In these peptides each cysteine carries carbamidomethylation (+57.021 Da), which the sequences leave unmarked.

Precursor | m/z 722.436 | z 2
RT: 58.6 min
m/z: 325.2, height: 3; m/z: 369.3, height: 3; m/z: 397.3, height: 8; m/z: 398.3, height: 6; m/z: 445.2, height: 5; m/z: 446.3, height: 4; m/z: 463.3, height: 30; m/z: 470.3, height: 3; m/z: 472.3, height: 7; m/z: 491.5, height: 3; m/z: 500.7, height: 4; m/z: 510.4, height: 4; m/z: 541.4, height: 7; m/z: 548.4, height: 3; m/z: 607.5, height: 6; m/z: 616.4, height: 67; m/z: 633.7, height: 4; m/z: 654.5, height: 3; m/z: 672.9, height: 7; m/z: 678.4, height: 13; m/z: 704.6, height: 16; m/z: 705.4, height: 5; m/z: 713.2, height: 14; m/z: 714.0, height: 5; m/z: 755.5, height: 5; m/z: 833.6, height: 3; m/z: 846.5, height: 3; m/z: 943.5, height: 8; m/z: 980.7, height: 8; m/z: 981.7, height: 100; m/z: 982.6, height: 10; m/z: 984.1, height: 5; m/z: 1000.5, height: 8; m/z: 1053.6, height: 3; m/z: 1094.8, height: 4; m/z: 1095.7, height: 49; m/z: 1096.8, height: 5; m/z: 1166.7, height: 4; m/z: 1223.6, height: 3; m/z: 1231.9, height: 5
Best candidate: VIK(+8)NPETIATAIR(+10) 99%
Calculated monoisotopic mass: 1442.8576 Da; Backbone bonds with an ion: 9 of 12; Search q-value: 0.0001; Species: Staphylococcus aureus; Order not fixed by the main ion series: P5-E6, A11-R13
Peak labels: {"369.3": "y3+ +AIR(+10)", "470.3": "y4+ +T", "541.4": "y5+ +A", "654.5": "y6+ +I", "755.5": "y7+ +T", "981.7": "y9+ +PE", "491.5": "y9++", "1095.7": "y10+ +N", "548.4": "y10++", "616.4": "y11++ +K(+8)", "672.9": "y12++ +I", "463.3": "b4+", "713.2": "prec-H2O++", "982.6": "y9+ isotope", "1096.8": "y10+ isotope"}

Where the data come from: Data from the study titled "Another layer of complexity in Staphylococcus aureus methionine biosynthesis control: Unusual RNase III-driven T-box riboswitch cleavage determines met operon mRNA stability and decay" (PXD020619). The sample was taken from Staphylococcus aureus subsp. aureus str. Newman. The sample was digested using trypsin. Fragmentation technique: CID. MS2 resolution: low (0.5 m/z tolerance).